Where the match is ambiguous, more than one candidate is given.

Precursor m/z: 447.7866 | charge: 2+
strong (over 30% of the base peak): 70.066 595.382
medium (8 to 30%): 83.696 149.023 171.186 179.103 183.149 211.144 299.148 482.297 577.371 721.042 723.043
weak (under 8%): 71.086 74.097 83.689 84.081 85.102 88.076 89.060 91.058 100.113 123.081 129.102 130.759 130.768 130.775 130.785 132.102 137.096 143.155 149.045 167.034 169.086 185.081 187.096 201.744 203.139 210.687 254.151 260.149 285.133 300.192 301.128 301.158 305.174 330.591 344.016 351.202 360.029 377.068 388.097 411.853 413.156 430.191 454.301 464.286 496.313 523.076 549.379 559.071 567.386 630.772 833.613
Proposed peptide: ITIAVPPAL
ID confidence: tentative, 55%
Close rivals: LPIGTLPLA (doubtful, 20%); VTVVVPPAL (doubtful, 5%)
Different peptides fit this precursor.
Precursor neutral mass: 893.559 Da
Peak annotations (top candidate):
70.066 immonium P
132.102 y1
203.139 y2
300.192 y3
496.313 y5
567.386 a6
577.371 b6-H2O
595.382 b6

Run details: This one is from Homo sapiens. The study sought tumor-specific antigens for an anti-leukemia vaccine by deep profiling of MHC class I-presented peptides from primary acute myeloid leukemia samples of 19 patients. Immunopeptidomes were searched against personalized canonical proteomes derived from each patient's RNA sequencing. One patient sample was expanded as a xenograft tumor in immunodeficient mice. Experimental condition: material: leukemic blasts; clinical group: acute myeloid leukemia; extract: MHC class I peptides. Digestion protocol: none (no protease). Instrument | Q Exactive HF.